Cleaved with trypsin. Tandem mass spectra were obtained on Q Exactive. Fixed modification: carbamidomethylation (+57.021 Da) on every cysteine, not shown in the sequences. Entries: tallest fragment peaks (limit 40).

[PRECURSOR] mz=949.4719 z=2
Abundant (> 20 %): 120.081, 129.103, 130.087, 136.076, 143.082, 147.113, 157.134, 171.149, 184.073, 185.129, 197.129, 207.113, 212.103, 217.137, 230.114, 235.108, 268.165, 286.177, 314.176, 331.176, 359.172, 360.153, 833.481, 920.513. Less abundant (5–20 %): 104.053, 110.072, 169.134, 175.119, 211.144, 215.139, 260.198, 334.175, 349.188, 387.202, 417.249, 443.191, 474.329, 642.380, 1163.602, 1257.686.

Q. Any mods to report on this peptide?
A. Negative.

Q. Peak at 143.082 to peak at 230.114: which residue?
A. Subtraction gives 87.032, which matches the residue mass of serine (S) (87.032).

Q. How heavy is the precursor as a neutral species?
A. 1896.929 Da, the result of (m/z minus 1.00728) times 2.

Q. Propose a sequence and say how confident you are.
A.
1) AASFVMQNESPFDTLLK, near certain, 99%

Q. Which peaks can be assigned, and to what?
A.
* 104.053 = imm(M)
* 120.081 = imm(F)
* 129.103 = y1-18
* 130.087 = y1-17
* 143.082 = b2
* 147.113 = y1
* 212.103 = b3-18
* 230.114 = b3
* 260.198 = y2
* 334.175 = int(SFV)
* 359.172 = b4-18
* 474.329 = y4
* 833.481 = y7
* 920.513 = y8
* 1163.602 = y10

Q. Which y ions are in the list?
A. y1, y2, y4, y7, y8 and y10.

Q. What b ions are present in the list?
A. b2 and b3.